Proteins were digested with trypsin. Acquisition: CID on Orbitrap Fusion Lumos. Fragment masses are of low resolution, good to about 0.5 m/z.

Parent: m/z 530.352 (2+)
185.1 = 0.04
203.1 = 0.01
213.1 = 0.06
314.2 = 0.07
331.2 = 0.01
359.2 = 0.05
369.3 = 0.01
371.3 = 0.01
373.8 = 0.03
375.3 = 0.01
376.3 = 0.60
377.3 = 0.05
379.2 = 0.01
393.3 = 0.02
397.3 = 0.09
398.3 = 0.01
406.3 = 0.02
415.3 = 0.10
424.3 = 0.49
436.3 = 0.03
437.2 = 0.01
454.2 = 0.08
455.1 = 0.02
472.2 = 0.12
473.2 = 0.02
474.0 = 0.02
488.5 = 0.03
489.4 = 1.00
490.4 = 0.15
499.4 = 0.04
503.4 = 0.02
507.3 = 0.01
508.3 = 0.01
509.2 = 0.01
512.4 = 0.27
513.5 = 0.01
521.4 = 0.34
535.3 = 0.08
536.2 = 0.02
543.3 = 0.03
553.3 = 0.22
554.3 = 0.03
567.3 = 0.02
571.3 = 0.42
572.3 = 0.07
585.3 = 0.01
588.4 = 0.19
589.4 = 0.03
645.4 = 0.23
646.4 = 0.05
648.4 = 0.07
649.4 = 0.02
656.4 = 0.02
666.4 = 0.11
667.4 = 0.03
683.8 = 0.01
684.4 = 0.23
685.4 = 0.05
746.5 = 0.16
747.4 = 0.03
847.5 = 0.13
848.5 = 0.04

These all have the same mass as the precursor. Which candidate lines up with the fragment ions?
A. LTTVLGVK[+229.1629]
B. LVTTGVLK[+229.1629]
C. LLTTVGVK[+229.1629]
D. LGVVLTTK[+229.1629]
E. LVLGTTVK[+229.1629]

Answer: B

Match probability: 99%
Peak identities:
376.3 y1
489.4 y2
588.4 y3
645.4 y4
746.5 y5
373.8 y5++
847.5 y6
424.3 y6++
213.1 b2
314.2 b3
472.2 b5
571.3 b6
684.4 b7
359.2 y1-NH3
397.3 b4-H2O
454.2 b5-H2O
553.3 b6-H2O
666.4 b7-H2O
185.1 a2
543.3 a6
415.3 b4 or y6-H2O++
521.4 prec-H2O++
377.3 y1 13C
398.3 b4-H2O 13C
455.1 b5-H2O 13C
473.2 b5 13C
490.4 y2 13C
554.3 b6-H2O 13C
572.3 b6 13C
589.4 y3 13C
646.4 y4 13C
667.4 b7-H2O 13C
685.4 b7 13C
747.4 y5 13C
848.5 y6 13C